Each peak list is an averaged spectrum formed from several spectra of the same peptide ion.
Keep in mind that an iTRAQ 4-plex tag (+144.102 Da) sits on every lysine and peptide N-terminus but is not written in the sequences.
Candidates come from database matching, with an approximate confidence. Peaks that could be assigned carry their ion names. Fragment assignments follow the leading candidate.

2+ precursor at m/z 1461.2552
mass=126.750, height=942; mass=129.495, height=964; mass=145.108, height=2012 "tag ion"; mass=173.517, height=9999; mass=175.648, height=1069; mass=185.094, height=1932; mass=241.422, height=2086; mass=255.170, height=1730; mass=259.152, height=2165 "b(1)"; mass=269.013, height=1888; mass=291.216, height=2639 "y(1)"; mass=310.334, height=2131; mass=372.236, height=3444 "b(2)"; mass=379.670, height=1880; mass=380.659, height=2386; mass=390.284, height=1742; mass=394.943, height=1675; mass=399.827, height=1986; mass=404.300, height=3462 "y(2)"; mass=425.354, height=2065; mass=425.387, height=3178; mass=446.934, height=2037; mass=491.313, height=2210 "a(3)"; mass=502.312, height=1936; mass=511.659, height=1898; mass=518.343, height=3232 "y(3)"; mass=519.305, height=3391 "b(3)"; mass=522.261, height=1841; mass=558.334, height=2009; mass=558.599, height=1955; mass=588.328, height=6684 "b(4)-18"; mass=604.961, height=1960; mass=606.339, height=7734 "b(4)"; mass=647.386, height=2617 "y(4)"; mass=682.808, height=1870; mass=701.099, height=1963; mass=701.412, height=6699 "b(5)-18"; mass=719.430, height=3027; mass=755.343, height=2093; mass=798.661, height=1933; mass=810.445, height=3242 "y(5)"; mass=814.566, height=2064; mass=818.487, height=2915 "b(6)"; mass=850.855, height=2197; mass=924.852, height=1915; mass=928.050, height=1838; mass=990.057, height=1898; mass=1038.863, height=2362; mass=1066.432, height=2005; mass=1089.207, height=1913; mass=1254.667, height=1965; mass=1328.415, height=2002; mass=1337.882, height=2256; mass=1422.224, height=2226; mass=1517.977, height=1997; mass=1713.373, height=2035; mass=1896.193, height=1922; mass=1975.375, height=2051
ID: NLFSIVSQEPM(ox)LFNMSIYENIK
Assignment confidence: 50%
Also possible: NLFSIVSQEPMLFNM(ox)SIYENIK, probability 45%
Too few site-determining ions to place the modification firmly.
From protein: Multidrug resistance protein 1 (PF3D7_0523000, Q7K6A5)
Residues: 1249-1270

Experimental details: Organism: Plasmodium falciparum. Fragmentation used: HCD.